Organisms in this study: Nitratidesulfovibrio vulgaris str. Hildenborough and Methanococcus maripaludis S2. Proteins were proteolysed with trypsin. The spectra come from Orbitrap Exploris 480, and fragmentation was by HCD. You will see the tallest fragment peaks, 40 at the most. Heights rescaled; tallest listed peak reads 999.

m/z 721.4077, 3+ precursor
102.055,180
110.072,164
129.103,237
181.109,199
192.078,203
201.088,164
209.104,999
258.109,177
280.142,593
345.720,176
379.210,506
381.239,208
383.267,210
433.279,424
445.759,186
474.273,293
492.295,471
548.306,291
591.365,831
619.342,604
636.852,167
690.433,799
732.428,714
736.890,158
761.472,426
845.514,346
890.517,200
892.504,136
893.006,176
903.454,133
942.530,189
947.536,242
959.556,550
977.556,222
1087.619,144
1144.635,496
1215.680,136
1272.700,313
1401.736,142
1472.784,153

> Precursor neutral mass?
Result 2161.201 Da; calc: (m/z − 1.00728) × 3.

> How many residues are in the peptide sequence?
It contains 22 residues.

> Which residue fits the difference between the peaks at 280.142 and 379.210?
Gap: 99.068 | Match: valine (V) | Residue mass: 99.068

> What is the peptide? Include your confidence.
AHAVIVVAEGAGQNLLADTGKK
Assignment confidence: 99%

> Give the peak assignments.
209.104 b2, 591.365 b6, 690.433 b7, 732.428 y7, 619.342 y6, 280.142 b3, 959.556 y9, 379.210 b4, 1144.635 y11, 492.295 b5, 761.472 b8, 433.279 y4, 845.514 y8, 1272.700 y13, 474.273 b10^2, 548.306 y5, 947.536 b10, 129.103 y1-H2O, 977.556 y20^2, 383.267 internal AVIV, 381.239 b8^2, 890.517 b9, 181.109 a2, 942.530 y9-NH3, 445.759 b9^2, 102.055 E immonium, 258.109 internal AEG, 893.006 y18^2+i, 345.720 b7^2, 636.852 y13^2, 110.072 H immonium, 201.088 internal AE, 736.890 y15^2, 1472.784 y15, 1087.619 y10, 1401.736 y14, 892.504 y18^2, 1215.680 y12